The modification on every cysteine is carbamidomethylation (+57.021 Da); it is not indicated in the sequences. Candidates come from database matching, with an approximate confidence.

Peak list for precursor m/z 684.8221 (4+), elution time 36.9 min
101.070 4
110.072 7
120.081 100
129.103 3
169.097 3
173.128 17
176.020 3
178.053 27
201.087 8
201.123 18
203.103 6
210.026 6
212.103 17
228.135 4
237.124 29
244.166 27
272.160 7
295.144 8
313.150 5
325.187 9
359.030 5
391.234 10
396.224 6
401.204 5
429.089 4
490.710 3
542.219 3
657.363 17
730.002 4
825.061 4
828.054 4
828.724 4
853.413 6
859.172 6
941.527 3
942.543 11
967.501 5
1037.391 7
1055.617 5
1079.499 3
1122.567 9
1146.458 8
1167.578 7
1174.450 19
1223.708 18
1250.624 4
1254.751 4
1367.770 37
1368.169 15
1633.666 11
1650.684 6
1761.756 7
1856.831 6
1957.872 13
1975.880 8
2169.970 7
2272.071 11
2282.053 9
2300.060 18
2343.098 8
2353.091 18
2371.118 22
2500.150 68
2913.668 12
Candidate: TDTSHHDQDHPTFNKITPNLAEFA
Probability: 90%
Other possibilities: -
Modifications: none; Calculated mass: 2735.2576 Da; Error: +0.6 ppm; Share of listed intensity explained: 56%; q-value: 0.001; From protein: Alpha-1-antitrypsin (SERPINA1, P01009); Taxon: Homo sapiens; Neutral mass: 2735.259 Da
Fragment matches:
- imm. Q, 101.070
- imm. H, 110.072
- imm. F, 120.081
- internal-AE, 201.087
- internal-PN, 212.103
- internal-NL, 228.135
- y2, 237.124
- internal-TPN, 313.150
- internal-PNL, 325.187
- internal-PNLA, 396.224
- b5, 542.219
- b9, 1037.391
- a10, 1146.458
- b10, 1174.450
- b14, 1633.666
- b15, 1761.756
- b16-H2O, 1856.831
- b17-H2O, 1957.872
- b17, 1975.880
- b19-NH3, 2169.970
- a20, 2272.071
- b20-H2O, 2282.053
- b20, 2300.060
- a21, 2343.098
- b21-H2O, 2353.091
- b21, 2371.118
- b22, 2500.150

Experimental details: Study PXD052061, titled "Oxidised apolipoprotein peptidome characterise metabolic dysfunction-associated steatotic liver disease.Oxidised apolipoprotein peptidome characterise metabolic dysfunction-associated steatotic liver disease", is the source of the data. Sample species: Homo sapiens. Sample details: material: serum. Measurement was carried out with no protease digestion. Acquisition instrument: Q Exactive.